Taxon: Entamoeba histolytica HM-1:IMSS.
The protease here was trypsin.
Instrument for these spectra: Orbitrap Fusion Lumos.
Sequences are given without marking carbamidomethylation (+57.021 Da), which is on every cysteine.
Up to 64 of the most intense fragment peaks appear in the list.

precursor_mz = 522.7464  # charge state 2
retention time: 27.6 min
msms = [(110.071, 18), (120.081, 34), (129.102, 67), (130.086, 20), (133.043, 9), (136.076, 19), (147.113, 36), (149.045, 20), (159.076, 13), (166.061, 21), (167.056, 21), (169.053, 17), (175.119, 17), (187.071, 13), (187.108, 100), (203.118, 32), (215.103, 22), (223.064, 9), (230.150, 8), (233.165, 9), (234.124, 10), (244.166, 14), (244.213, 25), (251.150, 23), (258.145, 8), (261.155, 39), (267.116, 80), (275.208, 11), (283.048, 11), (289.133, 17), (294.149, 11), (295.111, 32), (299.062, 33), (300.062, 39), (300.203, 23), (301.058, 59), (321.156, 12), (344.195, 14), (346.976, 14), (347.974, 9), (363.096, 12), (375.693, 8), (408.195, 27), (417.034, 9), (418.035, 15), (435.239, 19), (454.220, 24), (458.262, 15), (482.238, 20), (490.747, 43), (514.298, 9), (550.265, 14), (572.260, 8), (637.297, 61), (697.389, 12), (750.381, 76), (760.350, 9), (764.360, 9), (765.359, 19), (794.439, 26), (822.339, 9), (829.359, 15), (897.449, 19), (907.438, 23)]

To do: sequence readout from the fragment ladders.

Precursor neutral mass is 1043.478 Da (m/z 522.7464, charge state 2+).

For the y series, read from the C-terminus and start from water plus a proton (19.018):
y1 147.113: +128.095 = K
y2 275.208: +128.095 = K
y3 435.239: +160.031 = C(+57.02)
y4 550.265: +115.026 = D
y5 637.297: +87.032 = S
y6 750.381: +113.084 = L/I
y7 897.449: +147.068 = F
How far from the last y ion to MH+? 147.04 = M(+15.99)

b series (read from the N-terminus; start 1.007, a proton):
b2 295.111: +294.104 = a gap that fits F + M(+15.99), or M + Y (order open)
b3 408.195: +113.084 = L/I

The matching peptide is M[+15.9949]FLSDCKK; 1043.478 Da is its calculated mass. Caveat: nothing in these steps tells L from I.

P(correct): 99%
Fragment matches:
ion	m/z
y_1	147.113
y_2	275.208
y_3	435.239
y_4	550.265
y_5	637.297
y_6	750.381
y_6 2+	375.693
y_7	897.449
b_2	295.111
b_3	408.195
y_1-H2O	129.102
y_1-NH3	130.086
b_3-CH4SO	344.195
a_2	267.116
parent-CH4SO 2+	490.747
SDC internal	363.096
F immonium	120.081
C(cam) immonium	133.043